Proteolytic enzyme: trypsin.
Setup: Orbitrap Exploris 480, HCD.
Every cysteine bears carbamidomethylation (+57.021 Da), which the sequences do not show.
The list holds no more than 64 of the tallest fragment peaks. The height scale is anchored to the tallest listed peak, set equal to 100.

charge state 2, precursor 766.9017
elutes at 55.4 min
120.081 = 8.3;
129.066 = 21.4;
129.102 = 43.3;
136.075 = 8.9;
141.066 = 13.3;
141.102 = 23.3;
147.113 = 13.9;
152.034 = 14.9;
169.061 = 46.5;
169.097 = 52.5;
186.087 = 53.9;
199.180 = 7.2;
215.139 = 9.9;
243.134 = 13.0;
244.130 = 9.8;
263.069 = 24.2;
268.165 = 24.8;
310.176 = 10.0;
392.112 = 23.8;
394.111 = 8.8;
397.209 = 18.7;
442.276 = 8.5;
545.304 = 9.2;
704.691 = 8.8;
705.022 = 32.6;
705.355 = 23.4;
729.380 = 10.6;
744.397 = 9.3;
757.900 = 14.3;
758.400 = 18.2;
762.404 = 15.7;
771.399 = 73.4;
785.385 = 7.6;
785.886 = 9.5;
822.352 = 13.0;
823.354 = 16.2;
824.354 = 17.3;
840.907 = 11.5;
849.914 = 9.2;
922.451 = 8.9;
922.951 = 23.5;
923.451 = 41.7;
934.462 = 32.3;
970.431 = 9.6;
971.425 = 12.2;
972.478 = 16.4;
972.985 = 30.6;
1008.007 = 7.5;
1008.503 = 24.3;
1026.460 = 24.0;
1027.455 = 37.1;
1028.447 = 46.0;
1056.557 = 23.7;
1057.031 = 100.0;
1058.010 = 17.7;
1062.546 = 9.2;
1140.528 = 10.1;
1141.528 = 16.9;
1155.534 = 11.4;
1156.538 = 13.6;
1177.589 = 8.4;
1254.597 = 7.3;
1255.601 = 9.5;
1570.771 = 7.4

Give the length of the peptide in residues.
Residues: 13.

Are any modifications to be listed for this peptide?
No modifications to list.

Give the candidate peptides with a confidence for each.
* ELLDKYPESPVSR | firm, 99%

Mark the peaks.
545.304 [y5], 771.399 [y7], 934.462 [y8], 1177.589 [y10], 243.134 [b2], 762.404 [b6], 744.397 [b6-H2O], 215.139 [a2], 757.900 [precursor-H2O++], 136.075 [immonium Y], 758.400 [precursor-H2O++ M+1]

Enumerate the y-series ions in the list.
y5, y7, y8 and y10.

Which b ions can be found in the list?
b2 and b6.

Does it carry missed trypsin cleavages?
The missed-cleavage count is 1, with no cut after K5.